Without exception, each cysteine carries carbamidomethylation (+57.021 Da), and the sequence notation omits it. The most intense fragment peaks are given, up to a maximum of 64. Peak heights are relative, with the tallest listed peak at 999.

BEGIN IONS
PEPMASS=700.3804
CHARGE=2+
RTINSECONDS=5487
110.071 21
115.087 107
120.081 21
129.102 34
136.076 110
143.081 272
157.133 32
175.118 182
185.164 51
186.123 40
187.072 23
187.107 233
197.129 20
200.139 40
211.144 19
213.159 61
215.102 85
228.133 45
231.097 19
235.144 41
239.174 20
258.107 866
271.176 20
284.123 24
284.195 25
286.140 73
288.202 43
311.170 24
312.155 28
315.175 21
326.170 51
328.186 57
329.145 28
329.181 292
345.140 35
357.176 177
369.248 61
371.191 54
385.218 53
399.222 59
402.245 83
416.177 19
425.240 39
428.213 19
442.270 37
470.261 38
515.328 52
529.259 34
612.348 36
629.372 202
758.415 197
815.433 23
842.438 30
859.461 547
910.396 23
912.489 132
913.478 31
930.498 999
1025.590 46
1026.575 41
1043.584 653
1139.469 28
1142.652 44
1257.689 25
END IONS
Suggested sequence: AADVLATENINIR - near certain
PTMs: none
Chemical formula: C59H102N18O21
Error: -0.3 ppm
Order not shown by the fragments: none
Interpreted peaks:
a2+	115.087
b2+	143.081
y1+	175.118
int(VL-CO)	185.164
int(AD)	187.072
int(DV-CO)	187.107
int(NI-CO)	200.139
int(VL)	213.159
int(DV)	215.102
int(NI)	228.133
int(TE)	231.097
b3+	258.107
y2-NH3+	271.176
int(VLA)	284.195
int(ADV)	286.140
y2+	288.202
int(DVL)	328.186
a4+	329.181
int(TEN)	345.140
b4+	357.176
y3-NH3+	385.218
int(ADVL)	399.222
y3+	402.245
int(ATEN)	416.177
b5+	470.261
y4+	515.328
y5-NH3+	612.348
y5+	629.372
y6+	758.415
y7-NH3+	842.438
y7+	859.461
y8-H2O+	912.489
y8-NH3+	913.478
y8+	930.498
y9+	1043.584
y10+	1142.652
y11+	1257.689

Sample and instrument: The sample was sourced from Schistosoma mansoni. Sample details: material: male posterior third (back end); time: adult, 45 days after mouse infection; sex: male. The peptides come from proteins digested with trypsin.